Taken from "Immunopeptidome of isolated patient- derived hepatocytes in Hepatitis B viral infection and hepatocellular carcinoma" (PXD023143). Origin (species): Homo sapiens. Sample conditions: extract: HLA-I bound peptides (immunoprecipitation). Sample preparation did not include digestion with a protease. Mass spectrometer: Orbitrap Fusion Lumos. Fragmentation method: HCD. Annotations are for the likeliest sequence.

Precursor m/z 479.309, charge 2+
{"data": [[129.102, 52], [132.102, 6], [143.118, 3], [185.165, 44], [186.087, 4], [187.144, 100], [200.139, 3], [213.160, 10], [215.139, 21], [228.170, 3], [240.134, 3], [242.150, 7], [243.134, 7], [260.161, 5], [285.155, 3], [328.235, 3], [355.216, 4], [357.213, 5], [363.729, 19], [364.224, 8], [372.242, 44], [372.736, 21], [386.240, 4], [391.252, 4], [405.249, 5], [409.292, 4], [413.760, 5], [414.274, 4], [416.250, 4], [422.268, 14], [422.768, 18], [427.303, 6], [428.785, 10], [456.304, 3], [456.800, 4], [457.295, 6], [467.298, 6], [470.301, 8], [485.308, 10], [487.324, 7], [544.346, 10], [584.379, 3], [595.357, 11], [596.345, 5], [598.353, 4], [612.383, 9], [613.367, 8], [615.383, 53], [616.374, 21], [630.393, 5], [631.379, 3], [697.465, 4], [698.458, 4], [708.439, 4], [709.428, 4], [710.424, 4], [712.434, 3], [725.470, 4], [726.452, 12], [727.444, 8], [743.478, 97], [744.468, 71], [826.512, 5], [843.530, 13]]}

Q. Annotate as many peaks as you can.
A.
  132.102 y1+
  186.087 internal GQ
  187.144 a2+
  200.139 internal KA
  215.139 b2+
  228.170 internal KV
  242.150 y2-H2O+
  243.134 y2-NH3+
  260.161 y2+
  285.155 internal VGQ
  328.235 internal KAK
  363.729 y7-NH3++
  372.242 y7++
  405.249 b8-NH3++
  413.760 b8++
  414.274 b4+
  416.250 y4+
  427.303 internal KAKV
  428.785 y8++
  470.301 precursor-H2O++
  544.346 y5+
  598.353 y6-NH3+
  615.383 y6+
  698.458 b7+
  726.452 y7-NH3+
  743.478 y7+
  826.512 b8+

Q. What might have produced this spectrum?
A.
#1 TLKAKVGQL (99%)

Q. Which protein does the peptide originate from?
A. Plasma protease C1 inhibitor (SERPING1, P05155), residues 339 to 347.